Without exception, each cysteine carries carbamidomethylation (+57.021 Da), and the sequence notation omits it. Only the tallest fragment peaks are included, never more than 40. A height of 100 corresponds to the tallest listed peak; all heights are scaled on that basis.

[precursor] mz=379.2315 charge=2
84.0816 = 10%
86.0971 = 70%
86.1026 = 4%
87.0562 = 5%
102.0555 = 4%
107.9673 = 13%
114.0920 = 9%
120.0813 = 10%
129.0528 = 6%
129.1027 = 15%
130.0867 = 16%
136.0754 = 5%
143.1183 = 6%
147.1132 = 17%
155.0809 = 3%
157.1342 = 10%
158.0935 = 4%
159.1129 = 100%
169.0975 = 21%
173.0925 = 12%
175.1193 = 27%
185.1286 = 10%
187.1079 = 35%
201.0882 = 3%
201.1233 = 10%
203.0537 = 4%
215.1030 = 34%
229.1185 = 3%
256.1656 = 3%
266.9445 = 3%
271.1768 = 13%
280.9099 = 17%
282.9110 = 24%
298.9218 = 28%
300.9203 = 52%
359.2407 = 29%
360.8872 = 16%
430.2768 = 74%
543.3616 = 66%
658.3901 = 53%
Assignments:
y1	175.12
y3	359.24
y4	430.28
y5	543.36
y6	658.39
b2	215.10
y1-NH3	158.09
y2-NH3	271.18
a2	187.11
internal IA-CO	157.13
internal IA	185.13
internal DI-CO	201.12
internal DI	229.12
internal IAA	256.17
imm(L/I)	86.10
Suggested sequence: VDIAAIR (near certain)
Calculated mass: 756.4494 Da
Error: -1.2 ppm
Intensity explained: 52%
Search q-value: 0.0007

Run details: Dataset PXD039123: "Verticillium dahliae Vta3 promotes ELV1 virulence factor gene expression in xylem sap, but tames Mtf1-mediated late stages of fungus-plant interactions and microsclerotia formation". Taxonomy: Verticillium dahliae JR2. Digest: trypsin. Mass spectrometer used: Q Exactive HF. Processing: isotope clusters collapsed and converted to charge 1; other peaks left as measured.